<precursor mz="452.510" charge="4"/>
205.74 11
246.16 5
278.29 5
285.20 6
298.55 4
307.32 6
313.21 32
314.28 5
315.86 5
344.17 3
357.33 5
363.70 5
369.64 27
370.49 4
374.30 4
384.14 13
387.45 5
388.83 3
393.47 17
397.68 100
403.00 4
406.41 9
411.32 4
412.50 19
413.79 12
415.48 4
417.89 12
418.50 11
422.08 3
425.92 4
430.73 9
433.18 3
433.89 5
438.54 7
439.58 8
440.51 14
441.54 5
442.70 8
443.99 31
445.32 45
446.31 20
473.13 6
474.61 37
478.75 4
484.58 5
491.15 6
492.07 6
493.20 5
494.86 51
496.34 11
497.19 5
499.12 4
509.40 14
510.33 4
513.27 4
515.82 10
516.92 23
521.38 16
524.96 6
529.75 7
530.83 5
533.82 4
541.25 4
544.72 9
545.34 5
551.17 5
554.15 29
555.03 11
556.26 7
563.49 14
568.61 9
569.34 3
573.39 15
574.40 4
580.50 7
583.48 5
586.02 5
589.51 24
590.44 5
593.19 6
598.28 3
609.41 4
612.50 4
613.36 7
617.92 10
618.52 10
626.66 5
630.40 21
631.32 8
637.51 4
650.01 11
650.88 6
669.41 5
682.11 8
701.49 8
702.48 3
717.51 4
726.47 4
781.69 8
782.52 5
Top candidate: RGVPVKKPEDAGQAQVK [highly likely]
Modified residues: none; Calculated monoisotopic mass: 1806.0112 Da; Matched intensity: 26%; Bonds covered: 10 of 16; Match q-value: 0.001; Protein match: K Homology domain-containing protein (CHLRE_16g672750v5, A8J3F8); Position in protein: 128-144; Protein's organism: Chlamydomonas reinhardtii; Neutral mass: 1806.011 Da; Residues the ladder does not order: R1-V3, K7-E9, Q15-K17
Fragment matches: 205.74 is b4²⁺; 285.20 is a3; 313.21 is b3; 374.30 is y3; 445.32 is y4; 496.34 is b9²⁺; 509.40 is b5; 510.33 is b5 isotope; 554.15 is b10²⁺; 573.39 is y5; 574.40 is y5 isotope; 589.51 is b11²⁺; 617.92 is b12²⁺; 630.40 is y6; 631.32 is y6 isotope; 637.51 is b6; 650.01 is y12²⁺; 682.11 is b13²⁺; 701.49 is y7; 702.48 is y7 isotope

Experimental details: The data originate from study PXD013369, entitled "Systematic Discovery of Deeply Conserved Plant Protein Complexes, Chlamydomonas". Material from Chlamydomonas reinhardtii was analysed. The digesting enzyme was trypsin. The fragment scans are low resolution (about ±0.5 m/z).